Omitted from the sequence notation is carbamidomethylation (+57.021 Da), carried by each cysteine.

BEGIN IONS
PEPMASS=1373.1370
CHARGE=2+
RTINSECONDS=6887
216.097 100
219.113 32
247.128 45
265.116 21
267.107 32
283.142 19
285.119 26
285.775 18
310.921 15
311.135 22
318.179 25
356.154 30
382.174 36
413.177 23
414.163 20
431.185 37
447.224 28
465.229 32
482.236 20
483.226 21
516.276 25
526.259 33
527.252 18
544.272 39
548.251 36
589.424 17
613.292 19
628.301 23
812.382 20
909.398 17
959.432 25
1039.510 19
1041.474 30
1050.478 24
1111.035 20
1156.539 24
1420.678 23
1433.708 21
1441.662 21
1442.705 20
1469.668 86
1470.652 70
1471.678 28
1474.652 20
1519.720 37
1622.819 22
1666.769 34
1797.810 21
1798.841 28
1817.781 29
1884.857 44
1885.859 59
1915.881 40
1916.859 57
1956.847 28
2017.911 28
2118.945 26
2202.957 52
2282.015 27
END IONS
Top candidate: NTSAGIDTTSMFSRPSYVTTYFAVE
Reliability: very likely, 90%
PTMs: none
Elemental formula: C121H181N29O42S
Calculated monoisotopic mass: 2744.2640 Da
Mass error: -1.6 ppm
Protein match: ABM domain-containing protein (BATR1942_02675, A0ABM5LUL3)
Species: Bacillus atrophaeus
Stretches of unproven order: N1-T2, S3-G5, D7-T9, S10-F12, S13-R14, P15-V18, F22-A23, V24-E25
Peaks accounted for: 216.10 -> b2, 1469.67 -> b14, 1885.86 -> y16 isotope, 247.13 -> y2, 1884.86 -> y16, 1915.88 -> b18, 544.27 -> b6, 1519.72 -> y13, 431.19 -> b5, 382.17 -> internal YFA, 526.26 -> b6-H2O, 465.23 -> y4, 219.11 -> internal FA, 356.15 -> b4-H2O, 1798.84 -> b17-H2O, 447.22 -> y4-H2O, 285.12 -> b3-H2O, 318.18 -> internal FAV, 516.28 -> a6, 1050.48 -> b20-H2O++, 628.30 -> y5, 413.18 -> b5-H2O, 1441.66 -> a14, 265.12 -> internal TY, 483.23 -> internal TYFA, 414.16 -> b5-NH3, 812.38 -> y7-H2O, 527.25 -> b6-NH3

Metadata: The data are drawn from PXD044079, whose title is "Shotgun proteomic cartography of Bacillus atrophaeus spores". The biological source of the sample is Bacillus atrophaeus ATCC 9372. Recorded for this sample: strain: ATCC 9372; material: spores; extract: SDS-PAGE single band, trypsin digest. Protein cleavage by trypsin. These spectra were measured on Q Exactive HF.